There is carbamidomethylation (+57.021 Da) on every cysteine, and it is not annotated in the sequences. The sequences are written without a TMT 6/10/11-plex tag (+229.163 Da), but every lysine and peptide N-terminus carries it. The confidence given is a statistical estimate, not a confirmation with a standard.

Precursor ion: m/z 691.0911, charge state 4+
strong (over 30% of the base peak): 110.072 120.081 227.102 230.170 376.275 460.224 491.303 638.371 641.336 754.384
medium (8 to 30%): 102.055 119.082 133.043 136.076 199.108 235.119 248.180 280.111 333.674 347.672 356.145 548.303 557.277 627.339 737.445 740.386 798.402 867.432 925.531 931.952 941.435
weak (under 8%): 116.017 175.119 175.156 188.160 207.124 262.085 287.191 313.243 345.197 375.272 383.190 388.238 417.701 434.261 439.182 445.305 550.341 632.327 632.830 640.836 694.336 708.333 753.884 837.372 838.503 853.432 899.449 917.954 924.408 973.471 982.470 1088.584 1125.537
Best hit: GFNCESKPEPEETCFDK
Estimated confidence: almost certain, 99%
Theoretical neutral mass: 2760.3344 Da; Bonds covered: 14 of 16; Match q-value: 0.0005; From protein: Fibronectin (FN1, P07589); Position in protein: 85-101; Taxon: Bos taurus; Order not shown by the fragments: P8-E9, P10-E11
Interpreted peaks: 102.055 [imm E], 120.081 [imm F], 133.043 [imm C(cam)], 199.108 [PE-CO internal], 227.102 [PE internal], 230.170 [intact tag], 262.085 [TC internal], 287.191 [b1], 356.145 [EPE internal], 376.275 [y1], 434.261 [b2], 491.303 [y2], 548.303 [b3], 632.327 [b7-H2O 2+], 632.830 [b7-H2O 2+ 13C], 638.371 [y3], 641.336 [b7 2+], 708.333 [b4], 754.384 [b9 2+], 798.402 [y4], 837.372 [b5], 867.432 [b11 2+], 899.449 [y5], 924.408 [b6], 931.952 [b12 2+], 973.471 [b13-H2O 2+], 982.470 [b13 2+]

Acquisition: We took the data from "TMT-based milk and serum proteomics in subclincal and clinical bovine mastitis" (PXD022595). The sample was taken from Bos taurus. Sample details: material: serum. Proteins were subjected to digestion with trypsin. The mass spectrometer used for acquisition was Q Exactive.